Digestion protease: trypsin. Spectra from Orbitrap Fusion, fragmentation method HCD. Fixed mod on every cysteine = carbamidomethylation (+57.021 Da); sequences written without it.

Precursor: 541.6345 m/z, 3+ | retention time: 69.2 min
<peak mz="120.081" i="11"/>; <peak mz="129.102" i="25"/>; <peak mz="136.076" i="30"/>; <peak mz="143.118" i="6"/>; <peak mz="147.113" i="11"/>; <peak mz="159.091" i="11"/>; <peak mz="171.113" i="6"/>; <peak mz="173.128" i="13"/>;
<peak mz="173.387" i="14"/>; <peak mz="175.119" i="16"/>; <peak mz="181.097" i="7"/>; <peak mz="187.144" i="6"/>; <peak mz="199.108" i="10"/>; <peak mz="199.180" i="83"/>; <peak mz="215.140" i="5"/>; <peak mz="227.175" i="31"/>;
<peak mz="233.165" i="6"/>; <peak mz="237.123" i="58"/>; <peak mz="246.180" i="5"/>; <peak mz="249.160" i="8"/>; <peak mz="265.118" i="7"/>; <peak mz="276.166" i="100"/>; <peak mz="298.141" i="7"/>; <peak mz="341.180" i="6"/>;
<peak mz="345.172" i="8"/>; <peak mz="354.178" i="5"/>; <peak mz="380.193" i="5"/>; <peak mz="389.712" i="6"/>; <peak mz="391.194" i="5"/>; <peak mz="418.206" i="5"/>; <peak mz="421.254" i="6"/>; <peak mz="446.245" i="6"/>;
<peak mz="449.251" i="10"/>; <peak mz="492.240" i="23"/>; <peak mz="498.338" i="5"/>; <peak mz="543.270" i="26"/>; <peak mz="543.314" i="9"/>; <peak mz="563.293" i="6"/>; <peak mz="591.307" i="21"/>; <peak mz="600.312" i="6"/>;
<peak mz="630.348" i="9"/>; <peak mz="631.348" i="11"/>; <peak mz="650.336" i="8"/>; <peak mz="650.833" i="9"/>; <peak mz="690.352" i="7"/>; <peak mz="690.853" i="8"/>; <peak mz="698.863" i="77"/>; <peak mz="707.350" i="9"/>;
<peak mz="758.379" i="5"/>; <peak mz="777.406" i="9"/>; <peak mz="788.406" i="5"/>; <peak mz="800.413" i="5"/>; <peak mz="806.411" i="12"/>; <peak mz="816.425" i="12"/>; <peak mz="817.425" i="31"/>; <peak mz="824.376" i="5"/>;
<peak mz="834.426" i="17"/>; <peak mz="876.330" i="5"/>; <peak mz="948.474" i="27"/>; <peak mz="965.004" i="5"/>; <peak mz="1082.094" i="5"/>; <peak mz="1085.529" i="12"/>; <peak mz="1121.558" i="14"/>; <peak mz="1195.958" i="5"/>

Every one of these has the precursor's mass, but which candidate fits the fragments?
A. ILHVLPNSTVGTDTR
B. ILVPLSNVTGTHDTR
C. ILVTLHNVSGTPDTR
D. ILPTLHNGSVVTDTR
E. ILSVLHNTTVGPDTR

ILPTLHNGSVVTDTR, labeled D.

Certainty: 0.99
Fragment assignments: y1 +R at 175.119 | y2 +T at 276.166 | y3 +D at 391.194 | y4 +T at 492.240 | y5 +V at 591.307 | y7 +SV at 777.406 | y8 +G at 834.426 | y9 +N at 948.474 | y10 +H at 1085.529 | y10 2+ at 543.270 | y12 2+ +TL at 650.336 | y13 2+ +P at 698.863 | b2 +IL at 227.175 | y8-H2O at 816.425 | y13-NH3 2+ at 690.352 | a2 at 199.180 | int. PT-CO at 171.113 | int. PT-H2O at 181.097 | int. TL-CO at 187.144 | int. PT at 199.108 | int. TL at 215.140 | int. PTLH at 449.251 | int. PTLHN at 563.293 | y12 2+ iso1 at 650.833 | y13-NH3 2+ iso1 at 690.853